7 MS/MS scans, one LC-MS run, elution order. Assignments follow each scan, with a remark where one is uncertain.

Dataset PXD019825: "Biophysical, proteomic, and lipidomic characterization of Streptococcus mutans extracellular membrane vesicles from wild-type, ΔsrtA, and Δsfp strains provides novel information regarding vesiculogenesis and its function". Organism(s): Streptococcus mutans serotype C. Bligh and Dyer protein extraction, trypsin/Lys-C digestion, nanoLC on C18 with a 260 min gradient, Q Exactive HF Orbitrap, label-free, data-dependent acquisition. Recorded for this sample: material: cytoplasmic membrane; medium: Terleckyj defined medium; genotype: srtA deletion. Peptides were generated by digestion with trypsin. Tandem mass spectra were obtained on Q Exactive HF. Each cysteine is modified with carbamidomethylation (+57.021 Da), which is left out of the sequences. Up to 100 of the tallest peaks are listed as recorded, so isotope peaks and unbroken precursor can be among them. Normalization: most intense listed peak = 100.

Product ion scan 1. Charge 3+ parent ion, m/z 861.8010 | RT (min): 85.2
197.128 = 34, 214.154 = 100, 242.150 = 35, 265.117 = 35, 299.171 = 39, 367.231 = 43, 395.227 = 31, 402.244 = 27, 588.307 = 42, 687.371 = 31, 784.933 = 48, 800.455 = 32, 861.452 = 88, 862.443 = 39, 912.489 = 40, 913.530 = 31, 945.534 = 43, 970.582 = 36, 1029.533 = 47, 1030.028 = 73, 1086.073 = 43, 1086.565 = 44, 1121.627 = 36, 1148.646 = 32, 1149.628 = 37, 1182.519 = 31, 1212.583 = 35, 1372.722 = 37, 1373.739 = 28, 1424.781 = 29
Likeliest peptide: QIGILGGNFNPVHNAHLLVADQVR isolated at M+1 (98%)
PTMs: none; Elemental formula: C115H184N36O32; Intensity explained: 55%; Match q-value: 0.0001; Residues the ladder does not order: Q1-I2, G6-N10, P11-V12, H13-N14, A15-H16, A20-D21, Q22-R24
Peak assignments: 214.154 is a2 | 1030.028 is y19++ isotope | 784.933 is y14++ | 1029.533 is y19++ | 1086.073 is y20++ | 588.307 is y5 | 299.171 is b3 | 1372.722 is y12 | 1121.627 is y10 | 242.150 is b2 | 197.128 is int(PV) | 800.455 is y7 | 913.530 is y8 | 687.371 is y6 | 395.227 is b4-NH3 | 402.244 is y3

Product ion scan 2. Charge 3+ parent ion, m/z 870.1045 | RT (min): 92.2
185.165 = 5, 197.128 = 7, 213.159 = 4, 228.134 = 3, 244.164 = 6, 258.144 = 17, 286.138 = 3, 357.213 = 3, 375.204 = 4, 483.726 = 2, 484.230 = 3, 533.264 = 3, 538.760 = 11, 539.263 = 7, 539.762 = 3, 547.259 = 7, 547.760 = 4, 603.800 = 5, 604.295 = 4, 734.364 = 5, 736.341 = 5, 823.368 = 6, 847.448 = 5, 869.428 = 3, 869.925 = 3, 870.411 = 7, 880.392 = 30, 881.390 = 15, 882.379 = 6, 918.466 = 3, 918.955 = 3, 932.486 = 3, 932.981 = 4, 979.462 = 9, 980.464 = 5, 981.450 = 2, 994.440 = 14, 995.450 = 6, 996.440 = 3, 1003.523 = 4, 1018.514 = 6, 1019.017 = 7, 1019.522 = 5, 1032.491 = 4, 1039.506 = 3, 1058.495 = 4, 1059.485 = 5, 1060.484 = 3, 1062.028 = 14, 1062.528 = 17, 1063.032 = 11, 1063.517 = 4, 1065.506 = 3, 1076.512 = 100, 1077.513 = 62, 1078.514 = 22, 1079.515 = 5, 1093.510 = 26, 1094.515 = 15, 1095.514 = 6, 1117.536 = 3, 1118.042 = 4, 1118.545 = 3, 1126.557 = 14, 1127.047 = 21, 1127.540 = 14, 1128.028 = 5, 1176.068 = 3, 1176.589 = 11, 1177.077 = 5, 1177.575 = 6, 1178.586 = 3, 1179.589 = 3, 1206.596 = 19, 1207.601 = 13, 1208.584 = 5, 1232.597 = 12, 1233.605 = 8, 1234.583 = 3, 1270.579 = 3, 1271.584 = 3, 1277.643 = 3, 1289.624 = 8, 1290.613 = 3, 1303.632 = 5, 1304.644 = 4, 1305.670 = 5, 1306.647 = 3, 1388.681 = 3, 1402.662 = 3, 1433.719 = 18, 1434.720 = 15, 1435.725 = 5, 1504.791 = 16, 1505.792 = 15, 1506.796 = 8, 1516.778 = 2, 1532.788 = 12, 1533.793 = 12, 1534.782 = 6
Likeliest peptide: SGLVESGDNIVIVAGVPVGSGGTNTMR and a sodium ion in place of a proton (+21.982 Da), position not fixed by the fragments (90%)
Peak assignments: 1076.512 is y11 | 1077.513 is y11 isotope | 880.392 is y9 | 1093.510 is b11 | 1078.514 is y11 2nd isotope | 1206.596 is b12 | 1433.719 is b15 | 1062.528 is y22++ isotope | 258.144 is b3 | 1504.791 is a16 | 881.390 is y9 isotope | 1434.720 is b15 isotope | 1094.515 is b11 isotope | 1505.792 is a16 isotope | 1126.557 is y23++ | 1062.028 is y22++ | 994.440 is b10 | 1207.601 is b12 isotope | 1533.793 is b16 isotope | 1532.788 is b16 | 1232.597 is y13 | 538.760 is y11++ | 1063.032 is y22++ 2nd isotope | 979.462 is y10 | 1233.605 is y13 isotope | 1506.796 is a16 2nd isotope | 197.128 is int(VP) | 539.263 is y11++ isotope | 1019.017 is y21++ isotope | 995.450 is b10 isotope | 1018.514 is y21++ | 823.368 is y8 | 1095.514 is b11 2nd isotope | 736.341 is y7 | 1019.522 is y21++ 2nd isotope | 980.464 is y10 isotope | 1435.725 is b15 2nd isotope | 1303.632 is y14 | 185.165 is int(LV-CO) | 1059.485 is y11-NH3 | 1305.670 is b13 | 1079.515 is y11 3rd isotope | 213.159 is int(LV) | 604.295 is y5-H2O | 1118.042 is y23-H2O++ isotope | 1058.495 is y11-H2O | 1304.644 is p++ | 539.762 is y11++ 2nd isotope | 1118.545 is y23-H2O++ 2nd isotope | 357.213 is b4 | 1060.484 is y11-NH3 isotope | 228.134 is int(NI) | 1117.536 is y23-H2O++

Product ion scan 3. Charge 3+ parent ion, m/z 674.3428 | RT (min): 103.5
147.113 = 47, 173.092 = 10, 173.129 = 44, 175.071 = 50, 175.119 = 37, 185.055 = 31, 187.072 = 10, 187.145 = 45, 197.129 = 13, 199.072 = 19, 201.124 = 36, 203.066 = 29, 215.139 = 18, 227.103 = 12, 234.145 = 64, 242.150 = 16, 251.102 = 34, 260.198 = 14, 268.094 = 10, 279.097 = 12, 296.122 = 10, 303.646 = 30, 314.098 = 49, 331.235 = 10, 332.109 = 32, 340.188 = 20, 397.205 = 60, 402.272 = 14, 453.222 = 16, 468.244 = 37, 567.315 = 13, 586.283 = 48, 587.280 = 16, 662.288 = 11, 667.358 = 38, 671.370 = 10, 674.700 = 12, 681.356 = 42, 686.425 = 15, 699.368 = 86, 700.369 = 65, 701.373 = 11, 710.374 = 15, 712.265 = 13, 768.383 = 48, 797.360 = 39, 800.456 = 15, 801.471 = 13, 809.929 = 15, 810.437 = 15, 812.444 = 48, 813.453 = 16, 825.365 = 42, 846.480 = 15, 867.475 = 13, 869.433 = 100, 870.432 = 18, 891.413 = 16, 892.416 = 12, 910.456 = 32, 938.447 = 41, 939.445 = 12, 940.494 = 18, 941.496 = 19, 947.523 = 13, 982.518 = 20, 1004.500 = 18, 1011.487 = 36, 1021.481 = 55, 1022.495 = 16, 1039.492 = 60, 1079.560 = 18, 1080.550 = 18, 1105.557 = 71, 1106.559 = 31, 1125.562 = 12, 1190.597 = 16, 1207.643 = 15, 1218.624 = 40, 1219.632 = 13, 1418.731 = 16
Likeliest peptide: none found

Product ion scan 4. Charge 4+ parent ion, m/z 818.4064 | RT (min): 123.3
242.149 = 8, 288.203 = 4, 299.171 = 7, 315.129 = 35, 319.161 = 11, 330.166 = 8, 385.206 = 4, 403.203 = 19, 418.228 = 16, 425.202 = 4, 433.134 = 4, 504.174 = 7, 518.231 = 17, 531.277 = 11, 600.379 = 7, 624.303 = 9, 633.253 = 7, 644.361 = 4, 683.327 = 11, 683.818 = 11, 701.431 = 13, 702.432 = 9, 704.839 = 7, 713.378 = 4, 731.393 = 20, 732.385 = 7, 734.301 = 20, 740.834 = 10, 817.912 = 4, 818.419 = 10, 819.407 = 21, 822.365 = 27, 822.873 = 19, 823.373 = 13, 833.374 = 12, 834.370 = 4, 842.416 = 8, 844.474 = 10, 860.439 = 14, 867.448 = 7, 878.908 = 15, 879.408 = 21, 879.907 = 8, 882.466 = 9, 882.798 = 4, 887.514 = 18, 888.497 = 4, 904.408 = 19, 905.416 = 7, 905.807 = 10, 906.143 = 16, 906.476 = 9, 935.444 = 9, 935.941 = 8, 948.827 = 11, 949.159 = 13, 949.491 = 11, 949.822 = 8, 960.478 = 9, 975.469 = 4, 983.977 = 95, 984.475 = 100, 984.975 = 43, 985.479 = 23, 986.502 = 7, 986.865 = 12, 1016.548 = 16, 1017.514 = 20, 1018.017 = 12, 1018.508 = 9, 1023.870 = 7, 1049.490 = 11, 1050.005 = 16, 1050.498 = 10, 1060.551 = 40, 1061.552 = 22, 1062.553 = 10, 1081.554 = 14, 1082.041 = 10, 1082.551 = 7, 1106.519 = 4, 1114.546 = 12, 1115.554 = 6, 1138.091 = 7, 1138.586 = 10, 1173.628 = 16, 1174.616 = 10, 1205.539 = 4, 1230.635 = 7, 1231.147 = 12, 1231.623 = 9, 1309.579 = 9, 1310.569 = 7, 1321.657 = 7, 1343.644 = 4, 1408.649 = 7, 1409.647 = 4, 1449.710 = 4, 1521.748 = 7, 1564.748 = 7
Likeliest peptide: TVSKDTVITDIMPLIYDSAAPIAVTDDNNR, carrying a sodium ion in place of a proton (+21.982 Da) at an undetermined site (90%)
Peak assignments: 984.475 is y18++ isotope | 983.977 is y18++ | 984.975 is y18++ 2nd isotope | 1060.551 is b10 | 822.365 is y15++ | 985.479 is y18++ 3rd isotope | 1061.552 is b10 isotope | 879.408 is y16++ isotope | 731.393 is b7 | 734.301 is y6 | 403.203 is y3 | 904.408 is y8 | 822.873 is y15++ isotope | 518.231 is y4 | 1173.628 is b11 | 878.908 is y16++ | 823.373 is y15++ 2nd isotope | 833.374 is y7 | 1114.546 is y10 | 531.277 is b5 | 1049.490 is y19++ | 1062.553 is b10 2nd isotope | 844.474 is b8 | 740.834 is y14++ | 935.444 is y17++ | 624.303 is int(PLIYD(na)) | 879.907 is y16++ 2nd isotope | 935.941 is y17++ isotope | 330.166 is int(ITD) | 905.416 is y8 isotope | 633.253 is y5 | 1115.554 is y10 isotope | 713.378 is b7-H2O | 1343.644 is y13 | 975.469 is y18-NH3++

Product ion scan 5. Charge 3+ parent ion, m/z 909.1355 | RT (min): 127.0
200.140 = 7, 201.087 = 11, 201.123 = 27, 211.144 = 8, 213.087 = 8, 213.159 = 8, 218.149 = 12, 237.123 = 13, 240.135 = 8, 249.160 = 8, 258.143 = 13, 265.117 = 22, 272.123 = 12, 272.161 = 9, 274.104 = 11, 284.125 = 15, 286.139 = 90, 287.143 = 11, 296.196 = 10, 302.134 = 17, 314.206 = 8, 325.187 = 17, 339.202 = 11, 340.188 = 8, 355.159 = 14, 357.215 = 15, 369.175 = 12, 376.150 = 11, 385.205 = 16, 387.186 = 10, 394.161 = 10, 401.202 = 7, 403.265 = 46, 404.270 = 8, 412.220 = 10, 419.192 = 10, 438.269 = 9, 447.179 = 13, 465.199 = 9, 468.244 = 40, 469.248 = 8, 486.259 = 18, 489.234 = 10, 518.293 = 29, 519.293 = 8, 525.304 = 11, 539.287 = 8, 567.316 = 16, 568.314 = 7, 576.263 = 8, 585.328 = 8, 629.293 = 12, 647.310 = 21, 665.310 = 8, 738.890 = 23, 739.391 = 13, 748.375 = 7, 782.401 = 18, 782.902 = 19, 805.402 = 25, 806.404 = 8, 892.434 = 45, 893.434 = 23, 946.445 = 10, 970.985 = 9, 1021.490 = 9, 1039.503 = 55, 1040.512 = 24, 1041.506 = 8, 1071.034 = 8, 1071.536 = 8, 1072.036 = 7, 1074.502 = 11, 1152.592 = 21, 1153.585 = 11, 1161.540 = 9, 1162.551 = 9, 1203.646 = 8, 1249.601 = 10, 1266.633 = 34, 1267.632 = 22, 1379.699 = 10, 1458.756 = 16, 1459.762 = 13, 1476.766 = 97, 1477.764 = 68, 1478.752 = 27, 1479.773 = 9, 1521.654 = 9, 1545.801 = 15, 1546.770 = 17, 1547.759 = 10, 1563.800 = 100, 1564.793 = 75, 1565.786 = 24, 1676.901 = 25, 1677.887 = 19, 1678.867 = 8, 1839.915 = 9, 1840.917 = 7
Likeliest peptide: GDLVTVAETYISPINLFSGTEN(deam)GKAK (99%)
PTMs: deamidation on N22; Elemental formula: C121H193N29O42; Intensity explained: 81%; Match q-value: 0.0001; Residues the ladder does not order: G1-L3, A7-E8, T20-E21, G23-K24, A25-K26
Peak assignments: 1563.800 is y15 | 1476.766 is y14 | 286.139 is b3 | 1564.793 is y15 isotope | 1477.764 is y14 isotope | 1039.503 is y10 | 403.265 is y4 | 892.434 is y9 | 468.244 is b5-H2O | 1266.633 is y12 | 518.293 is y5 | 201.123 is y2-NH3 | 805.402 is y8 | 1676.901 is y16 | 1565.786 is y15 2nd isotope | 1040.512 is y10 isotope | 893.434 is y9 isotope | 738.890 is y14++ | 1267.632 is y12 isotope | 265.117 is int(TY) | 1152.592 is y11 | 782.902 is y15++ isotope | 782.401 is y15++ | 486.259 is b5 | 302.134 is int(AET) | 1546.770 is y15-NH3 | 325.187 is int(PIN) | 567.316 is b6-H2O | 385.205 is b4 | 1458.756 is y14-H2O | 284.125 is int(AET-H2O) | 1545.801 is y15-H2O | 357.215 is a4 | 739.391 is y14++ isotope | 258.143 is a3 | 1459.762 is y14-H2O isotope | 237.123 is int(TY-CO) | 218.149 is y2 | 201.087 is int(AE) | 376.150 is int(ETY-H2O) | 1153.585 is y11 isotope | 287.143 is b3 isotope | 296.196 is int(LVT-H2O) | 1249.601 is y12-NH3 | 1379.699 is y13 | 412.220 is int(SPIN) | 394.161 is int(ETY) | 1839.915 is y17 | 465.199 is int(AETY) | 1021.490 is y10-H2O | 272.161 is int(TVA) | 970.985 is y18++ | 438.269 is int(PINL) | 211.144 is int(PI) | 314.206 is int(LVT) | 585.328 is b6 | 1071.536 is y20++ isotope | 469.248 is b5-H2O isotope | 806.404 is y8 isotope | 519.293 is y5 isotope | 213.159 is int(LV) | 404.270 is y4 isotope | 1071.034 is y20++ | 401.202 is int(TVAE) | 1072.036 is y20++ 2nd isotope | 748.375 is y7 | 200.140 is y2-H2O | 1840.917 is y17 isotope | 568.314 is b6-H2O isotope

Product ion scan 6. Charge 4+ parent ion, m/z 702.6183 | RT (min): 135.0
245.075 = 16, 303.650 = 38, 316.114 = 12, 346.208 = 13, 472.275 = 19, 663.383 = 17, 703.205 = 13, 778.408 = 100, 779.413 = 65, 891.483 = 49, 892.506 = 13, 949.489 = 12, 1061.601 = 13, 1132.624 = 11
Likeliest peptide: VINSGATAAYVAEDELAAGLLN(deam)GLFAAGK (60%); else anything else (40%)
Peak assignments: 778.408 is y8 | 779.413 is y8 isotope | 891.483 is y9 | 663.383 is y7 | 245.075 is int(ED) | 1061.601 is y11 | 346.208 is y4 | 316.114 is int(AED) | 1132.624 is y12

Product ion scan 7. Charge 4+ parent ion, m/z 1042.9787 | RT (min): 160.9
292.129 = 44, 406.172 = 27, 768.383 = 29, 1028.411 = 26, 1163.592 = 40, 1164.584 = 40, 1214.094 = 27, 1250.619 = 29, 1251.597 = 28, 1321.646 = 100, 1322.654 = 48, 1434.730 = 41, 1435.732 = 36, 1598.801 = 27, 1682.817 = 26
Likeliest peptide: YQNIACYDMLDDFFNDAFDVLYIASPNALHFEHAK isolated at M+1 (55%); else anything else (45%)
Peak assignments: 1321.646 is y12 | 1322.654 is y12 isotope | 292.129 is b2 | 1434.730 is y13 | 1163.592 is y10 | 1435.732 is y13 isotope | 768.383 is y6 | 1250.619 is y11 | 1251.597 is y22-NH3++ | 406.172 is b3 | 1028.411 is b8